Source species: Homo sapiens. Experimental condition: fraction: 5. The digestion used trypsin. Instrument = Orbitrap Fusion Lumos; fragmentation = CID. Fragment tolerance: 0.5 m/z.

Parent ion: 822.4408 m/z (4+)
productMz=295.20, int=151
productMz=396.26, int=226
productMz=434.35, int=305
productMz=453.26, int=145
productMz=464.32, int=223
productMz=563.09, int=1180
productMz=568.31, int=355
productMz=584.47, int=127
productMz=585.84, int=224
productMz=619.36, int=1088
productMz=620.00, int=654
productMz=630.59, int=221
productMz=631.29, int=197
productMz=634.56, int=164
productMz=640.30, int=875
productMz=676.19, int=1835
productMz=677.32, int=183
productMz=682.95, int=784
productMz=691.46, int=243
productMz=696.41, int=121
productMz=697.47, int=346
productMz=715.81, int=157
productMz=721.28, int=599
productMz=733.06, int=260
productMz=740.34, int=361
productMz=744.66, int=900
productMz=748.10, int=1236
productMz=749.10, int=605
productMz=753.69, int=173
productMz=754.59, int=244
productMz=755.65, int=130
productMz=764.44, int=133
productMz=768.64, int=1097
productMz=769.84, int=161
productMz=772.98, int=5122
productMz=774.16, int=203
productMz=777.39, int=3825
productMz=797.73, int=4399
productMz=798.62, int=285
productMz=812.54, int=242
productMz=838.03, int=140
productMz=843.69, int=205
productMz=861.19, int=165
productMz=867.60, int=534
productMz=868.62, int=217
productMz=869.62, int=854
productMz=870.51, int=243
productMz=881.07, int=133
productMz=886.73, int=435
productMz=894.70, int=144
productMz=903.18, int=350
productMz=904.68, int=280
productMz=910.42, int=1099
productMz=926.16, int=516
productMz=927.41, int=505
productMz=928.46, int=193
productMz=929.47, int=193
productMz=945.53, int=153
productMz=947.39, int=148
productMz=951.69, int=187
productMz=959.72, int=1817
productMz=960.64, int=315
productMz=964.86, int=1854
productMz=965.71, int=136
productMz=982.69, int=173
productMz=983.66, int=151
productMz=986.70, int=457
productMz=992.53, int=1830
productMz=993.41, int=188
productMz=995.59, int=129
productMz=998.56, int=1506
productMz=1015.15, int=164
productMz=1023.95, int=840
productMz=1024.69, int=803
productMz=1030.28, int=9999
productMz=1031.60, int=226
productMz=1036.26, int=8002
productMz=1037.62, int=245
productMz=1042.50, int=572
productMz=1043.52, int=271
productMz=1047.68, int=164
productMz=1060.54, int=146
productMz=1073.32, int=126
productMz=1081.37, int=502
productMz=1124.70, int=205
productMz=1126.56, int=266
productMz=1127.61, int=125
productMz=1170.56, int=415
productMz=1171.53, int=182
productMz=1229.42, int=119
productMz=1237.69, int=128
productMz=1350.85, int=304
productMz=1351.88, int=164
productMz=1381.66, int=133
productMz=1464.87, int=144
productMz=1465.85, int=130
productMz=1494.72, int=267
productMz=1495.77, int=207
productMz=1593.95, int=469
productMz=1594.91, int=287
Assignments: 797.73 -> b12 2+, 676.19 -> b10 2+, 959.72 -> b15 2+, 563.09 -> b8 2+, 619.36 -> b9 2+, 1023.95 -> b16 2+, 867.60 -> b6, 1081.37 -> b17 2+, 1593.95 -> b12, 697.47 -> b4, 1350.85 -> b10, 1594.91 -> b12 isotope, 1126.56 -> y10, 754.59 -> b5, 396.26 -> y3, 868.62 -> b6 isotope, 1124.70 -> b8, 1351.88 -> b10 isotope, 755.65 -> b5 isotope, 1127.61 -> y10 isotope
ID: [TMT6plex]-QILLGIQELLNEPNIQDPAQAEAYTIY (confidence 90%)
PTMs: a TMT 6/10/11-plex tag on the N-terminus; Precursor mass error: +0.2 ppm; Share of listed intensity explained: 21%; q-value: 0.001; Protein match: SUMO-conjugating enzyme UBC9 (UBE2I, P63279); Residues: 111-137; Species: Homo sapiens; Specificity: one end was not made by the enzyme; Residues the ladder does not order: Q1-L4, Q7-E8, N11-E12, P13-I15, P18-Y24, T25-Y27